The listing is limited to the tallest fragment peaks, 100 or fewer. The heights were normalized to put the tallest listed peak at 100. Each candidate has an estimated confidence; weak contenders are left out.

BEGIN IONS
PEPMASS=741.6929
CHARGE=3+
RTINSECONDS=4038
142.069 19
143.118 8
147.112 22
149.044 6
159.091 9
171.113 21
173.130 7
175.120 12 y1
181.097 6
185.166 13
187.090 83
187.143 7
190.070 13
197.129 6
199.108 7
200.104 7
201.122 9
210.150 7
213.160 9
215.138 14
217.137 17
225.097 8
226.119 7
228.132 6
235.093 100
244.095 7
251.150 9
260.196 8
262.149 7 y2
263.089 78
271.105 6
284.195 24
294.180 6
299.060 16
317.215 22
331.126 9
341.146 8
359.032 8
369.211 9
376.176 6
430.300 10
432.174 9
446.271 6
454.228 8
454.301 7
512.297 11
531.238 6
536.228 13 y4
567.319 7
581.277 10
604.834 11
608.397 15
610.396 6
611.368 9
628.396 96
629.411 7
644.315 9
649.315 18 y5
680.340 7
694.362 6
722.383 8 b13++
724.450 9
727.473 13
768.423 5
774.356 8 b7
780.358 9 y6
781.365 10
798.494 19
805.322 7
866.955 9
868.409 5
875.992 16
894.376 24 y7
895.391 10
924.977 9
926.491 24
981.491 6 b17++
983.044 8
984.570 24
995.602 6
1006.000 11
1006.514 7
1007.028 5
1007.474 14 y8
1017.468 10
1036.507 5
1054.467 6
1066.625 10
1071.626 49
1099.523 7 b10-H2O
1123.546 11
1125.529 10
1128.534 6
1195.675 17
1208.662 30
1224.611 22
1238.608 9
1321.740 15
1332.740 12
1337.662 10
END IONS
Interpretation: TSNKIDDIETVINMLC[Carbamidomethyl]NSR, probable
Modified residues: carbamidomethylation on C16
Formula: C90H155N27O34S2
Error: -4.6 ppm
Bond coverage: 8 of 18
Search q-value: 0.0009
Protein match: Sperm equatorial segment protein 1 (SPESP1, Q6UW49)
Residues: 289-307
Protein's organism: Homo sapiens
Order not shown by the fragments: T1-D7, I8-V11, C16-N17
Likely also present: VALVLSGC[Carbamidomethyl]GVYDGTEIHEASAILVHLSR, charge 4, m/z 742.39; its peaks: 171.113: b2; 512.297: y4; 611.368: y5; 724.450: y6; 995.602: y9; 1332.740: y12

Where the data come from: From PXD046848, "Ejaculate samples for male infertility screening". The sample under study is from Homo sapiens. Conditions of this sample: material: spermatozoa; clinical group: healthy normozoospermic fertile. Cleavage enzyme: trypsin. The peptides were measured on Q Exactive HF.